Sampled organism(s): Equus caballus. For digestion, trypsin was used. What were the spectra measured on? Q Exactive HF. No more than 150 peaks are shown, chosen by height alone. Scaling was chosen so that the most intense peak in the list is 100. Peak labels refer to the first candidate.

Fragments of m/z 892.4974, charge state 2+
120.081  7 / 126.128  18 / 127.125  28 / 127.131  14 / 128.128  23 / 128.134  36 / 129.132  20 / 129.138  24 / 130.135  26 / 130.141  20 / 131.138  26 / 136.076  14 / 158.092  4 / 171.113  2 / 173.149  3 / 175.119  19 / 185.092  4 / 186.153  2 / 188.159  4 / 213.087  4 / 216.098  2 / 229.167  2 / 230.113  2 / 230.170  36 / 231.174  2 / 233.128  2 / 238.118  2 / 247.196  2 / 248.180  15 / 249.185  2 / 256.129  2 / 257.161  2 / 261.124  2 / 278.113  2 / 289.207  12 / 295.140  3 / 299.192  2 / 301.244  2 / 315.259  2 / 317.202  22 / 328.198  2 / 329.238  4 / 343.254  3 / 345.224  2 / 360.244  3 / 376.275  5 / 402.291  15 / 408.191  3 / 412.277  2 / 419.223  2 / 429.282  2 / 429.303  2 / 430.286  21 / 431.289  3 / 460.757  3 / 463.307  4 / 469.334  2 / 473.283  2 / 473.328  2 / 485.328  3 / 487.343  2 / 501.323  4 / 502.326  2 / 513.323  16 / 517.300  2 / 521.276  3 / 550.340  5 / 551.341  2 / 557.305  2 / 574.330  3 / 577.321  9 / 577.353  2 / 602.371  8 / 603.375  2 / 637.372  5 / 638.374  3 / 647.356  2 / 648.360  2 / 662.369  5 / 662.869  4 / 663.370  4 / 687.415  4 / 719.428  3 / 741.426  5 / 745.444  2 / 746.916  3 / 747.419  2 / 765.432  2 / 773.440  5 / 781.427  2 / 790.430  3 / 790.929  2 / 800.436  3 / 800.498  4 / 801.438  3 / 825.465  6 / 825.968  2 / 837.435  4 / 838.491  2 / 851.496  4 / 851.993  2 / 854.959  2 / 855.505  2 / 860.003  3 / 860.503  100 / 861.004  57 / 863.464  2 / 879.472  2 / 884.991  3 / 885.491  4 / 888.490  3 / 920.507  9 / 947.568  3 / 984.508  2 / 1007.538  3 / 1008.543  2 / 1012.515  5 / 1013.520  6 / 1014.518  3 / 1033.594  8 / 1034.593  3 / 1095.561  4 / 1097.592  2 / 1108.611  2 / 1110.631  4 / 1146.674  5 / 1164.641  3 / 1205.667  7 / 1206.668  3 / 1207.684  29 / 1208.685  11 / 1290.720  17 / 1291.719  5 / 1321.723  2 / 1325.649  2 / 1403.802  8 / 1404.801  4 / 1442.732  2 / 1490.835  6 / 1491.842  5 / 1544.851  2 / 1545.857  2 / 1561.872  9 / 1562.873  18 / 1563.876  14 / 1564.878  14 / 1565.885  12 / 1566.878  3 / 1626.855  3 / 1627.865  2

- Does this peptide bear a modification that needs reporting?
  Yes, specifically a TMT 6/10/11-plex tag on the N-terminus and oxidation on M3.

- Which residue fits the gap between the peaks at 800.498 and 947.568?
  Gap 147.070: phenylalanine (F), residue mass 147.068.

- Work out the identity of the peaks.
    120.081 immonium F
  126.128 reporter ion
  127.125 reporter ion
  127.131 reporter ion
  128.128 reporter ion
  128.134 reporter ion
  129.132 reporter ion
  129.138 reporter ion
  130.135 reporter ion
  130.141 reporter ion
  131.138 reporter ion
  136.076 immonium Y
  158.092 y1-NH3
  175.119 y1
  230.170 intact tag
  231.174 intact tag M+1
  257.161 y2-NH3
  289.207 a1
  317.202 b1
  328.198 y3-NH3
  345.224 y3
  402.291 a2
  408.191 internal PYF
  412.277 b2-H2O
  430.286 b2
  431.289 b2 M+1
  473.283 y4
  513.323 b3-CH4SO
  521.276 internal PYFL
  557.305 y5-NH3
  574.330 y5
  577.321 b3
  687.415 y6
  773.440 b5-CH4SO
  800.498 y7
  837.435 b5
  860.503 prec-CH4SO++
  861.004 prec-CH4SO++ M+1
  920.507 b6-CH4SO
  947.568 y8
  984.508 b6
  1033.594 b7-CH4SO
  1034.593 b7-CH4SO M+1
  1097.592 b7
  1110.631 y9
  1146.674 b8-CH4SO
  1207.684 y10
  1208.685 y10 M+1
  1290.720 y11-CH4SO
  1291.719 y11-CH4SO M+1
  1403.802 y12-CH4SO
  1404.801 y12-CH4SO M+1

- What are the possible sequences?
  1) [TMT6plex]-SLM[Oxidation]PYFLLTQAVR, 99%

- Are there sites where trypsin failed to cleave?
  Missed sites: 0.

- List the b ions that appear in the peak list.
  b1, b2, b3, b5, b6 and b7.